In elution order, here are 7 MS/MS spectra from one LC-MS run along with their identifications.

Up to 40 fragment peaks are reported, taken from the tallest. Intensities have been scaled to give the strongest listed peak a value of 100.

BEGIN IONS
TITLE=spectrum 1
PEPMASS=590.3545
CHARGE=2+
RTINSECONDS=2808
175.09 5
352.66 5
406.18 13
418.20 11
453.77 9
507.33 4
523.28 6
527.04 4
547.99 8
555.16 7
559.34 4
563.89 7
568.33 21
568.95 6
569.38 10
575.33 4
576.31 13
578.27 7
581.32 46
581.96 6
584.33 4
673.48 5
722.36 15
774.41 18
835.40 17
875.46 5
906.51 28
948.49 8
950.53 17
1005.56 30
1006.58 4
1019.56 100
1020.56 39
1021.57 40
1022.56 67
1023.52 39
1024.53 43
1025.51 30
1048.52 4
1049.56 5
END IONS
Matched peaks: y1 (175.09), b1 (406.18), b2 (507.33), b3 (578.27), p-H2O++ (581.32), y6-H2O (584.33), y7 (673.48), b5 (722.36), y8 (774.41), b6 (835.40), b7 (906.51), b8 (1005.56), b8 isotope (1006.58)
Call: [+304.2071]-TTASGLAVR
Confidence: 0.99

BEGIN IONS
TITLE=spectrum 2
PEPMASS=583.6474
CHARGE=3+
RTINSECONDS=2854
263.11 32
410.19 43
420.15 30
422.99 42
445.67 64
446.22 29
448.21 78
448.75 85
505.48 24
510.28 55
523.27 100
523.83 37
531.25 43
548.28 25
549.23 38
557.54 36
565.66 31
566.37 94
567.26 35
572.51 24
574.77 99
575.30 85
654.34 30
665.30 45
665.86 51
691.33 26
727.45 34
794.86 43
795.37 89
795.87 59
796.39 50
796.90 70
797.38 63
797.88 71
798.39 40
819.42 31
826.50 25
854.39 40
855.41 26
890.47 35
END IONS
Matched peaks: b1 (420.15), y8++ (448.75), y10++ or b8++ (548.28), y5 or b3 (654.34), y12++ (665.30), b10++ (691.33), a5 (826.50), b5 (854.39), b5 isotope (855.41)
Call: [+304.2071]-DAYAEAGIERPPR
Confidence: 0.90

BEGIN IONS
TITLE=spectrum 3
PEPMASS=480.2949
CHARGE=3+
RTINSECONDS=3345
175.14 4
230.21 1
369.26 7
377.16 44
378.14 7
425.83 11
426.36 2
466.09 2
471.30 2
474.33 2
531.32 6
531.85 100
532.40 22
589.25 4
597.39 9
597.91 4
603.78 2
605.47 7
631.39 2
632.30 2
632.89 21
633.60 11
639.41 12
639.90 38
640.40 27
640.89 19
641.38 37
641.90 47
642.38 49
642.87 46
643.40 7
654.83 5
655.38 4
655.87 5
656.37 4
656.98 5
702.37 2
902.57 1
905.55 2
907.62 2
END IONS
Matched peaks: y1 (175.14), b1++ (369.26), y3 (377.16), y3 isotope (378.14), b2++ (425.83), b4++ (531.85), y5 (589.25), b5++ (597.39), b6++ (632.89), y6 (702.37)
Call: [+304.2071]-K[+304.2071]LPDMAR
Confidence: 0.99

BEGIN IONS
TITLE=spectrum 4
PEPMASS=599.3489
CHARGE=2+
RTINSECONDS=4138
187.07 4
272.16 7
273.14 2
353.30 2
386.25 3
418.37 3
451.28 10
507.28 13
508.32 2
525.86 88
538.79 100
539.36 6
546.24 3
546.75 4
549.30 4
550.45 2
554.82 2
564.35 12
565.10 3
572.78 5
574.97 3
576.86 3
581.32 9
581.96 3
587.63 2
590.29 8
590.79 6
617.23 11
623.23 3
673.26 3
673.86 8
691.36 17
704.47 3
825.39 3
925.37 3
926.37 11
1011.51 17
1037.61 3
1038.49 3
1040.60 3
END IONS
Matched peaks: b1 (418.37), b2-NH3 (564.35), b2 (581.32), y7 (617.23), b4-H2O (691.36)
Call: [+304.2071]-LYGATGVGR
Confidence: 0.90

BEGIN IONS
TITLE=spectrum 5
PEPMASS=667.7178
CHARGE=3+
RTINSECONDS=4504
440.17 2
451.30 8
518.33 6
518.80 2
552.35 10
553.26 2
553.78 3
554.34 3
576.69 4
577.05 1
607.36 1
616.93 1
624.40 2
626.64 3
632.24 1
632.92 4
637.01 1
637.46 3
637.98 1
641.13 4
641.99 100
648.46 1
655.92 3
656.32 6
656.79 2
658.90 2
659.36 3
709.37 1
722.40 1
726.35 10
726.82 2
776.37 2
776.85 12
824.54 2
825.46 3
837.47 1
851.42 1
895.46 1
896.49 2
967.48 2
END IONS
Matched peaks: b8++ (553.78), b10++ (632.92)
Call: [+304.2071]-TTTTVNLAASLALHGAR
Confidence: 0.90

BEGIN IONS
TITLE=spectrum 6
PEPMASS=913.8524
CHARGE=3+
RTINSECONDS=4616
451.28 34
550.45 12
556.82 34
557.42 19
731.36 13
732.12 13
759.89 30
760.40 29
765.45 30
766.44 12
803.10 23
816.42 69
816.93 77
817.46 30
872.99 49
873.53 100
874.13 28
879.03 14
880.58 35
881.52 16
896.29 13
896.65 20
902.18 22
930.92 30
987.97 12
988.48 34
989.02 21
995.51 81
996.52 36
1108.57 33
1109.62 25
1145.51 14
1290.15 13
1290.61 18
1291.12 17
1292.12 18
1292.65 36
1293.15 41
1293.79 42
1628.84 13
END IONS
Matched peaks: y1 (451.28), y2 (550.45), b4++ (556.82), b7++ (731.36), b8++ (759.89), y4 (765.45), y4 isotope (766.44), b9++ (816.93), b10++ (872.99), y5 (880.58), y5 isotope (881.52), b11++ (930.92), b12++ (988.48), y6 (995.51), y6 isotope (996.52), y7 (1108.57), y7 isotope (1109.62), b15++ (1145.51)
Call: [+304.2071]-K[+304.2071]YPDTTFGIIDDNTVK[+304.2071]
Confidence: 0.99

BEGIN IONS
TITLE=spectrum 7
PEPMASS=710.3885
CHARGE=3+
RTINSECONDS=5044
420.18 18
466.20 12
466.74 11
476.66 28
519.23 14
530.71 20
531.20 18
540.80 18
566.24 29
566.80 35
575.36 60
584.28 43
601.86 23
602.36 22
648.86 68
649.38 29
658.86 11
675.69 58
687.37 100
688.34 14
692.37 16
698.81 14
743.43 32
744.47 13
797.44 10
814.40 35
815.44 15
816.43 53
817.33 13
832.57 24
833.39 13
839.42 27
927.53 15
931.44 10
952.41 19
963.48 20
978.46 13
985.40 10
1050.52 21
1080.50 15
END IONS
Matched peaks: y5 (519.23), b9++ (601.86), y13++ or b10-H2O++ (649.38), b10++ (658.86), y7 (743.43), y7 isotope (744.47), y8 (814.40), y8 isotope (815.44), b5 (832.57), b5 isotope (833.39), y9 (927.53), b6 (931.44), b17++ (978.46)
Call: [+304.2071]-IELGDVEAALASHSSVAR
Confidence: 0.90

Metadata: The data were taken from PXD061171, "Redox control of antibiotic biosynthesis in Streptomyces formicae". The sample was taken from Streptomyces formicae. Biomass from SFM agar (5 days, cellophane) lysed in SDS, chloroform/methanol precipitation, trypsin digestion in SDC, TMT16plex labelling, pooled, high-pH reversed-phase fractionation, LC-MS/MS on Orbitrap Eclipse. Recorded for this sample: material: whole-cell biomass; medium: SFM agar; time: 5 days growth. The sample was digested using trypsin. How were the spectra acquired? On Orbitrap Eclipse, using CID. Fragments were measured at unit resolution, so match them within 0.5 m/z.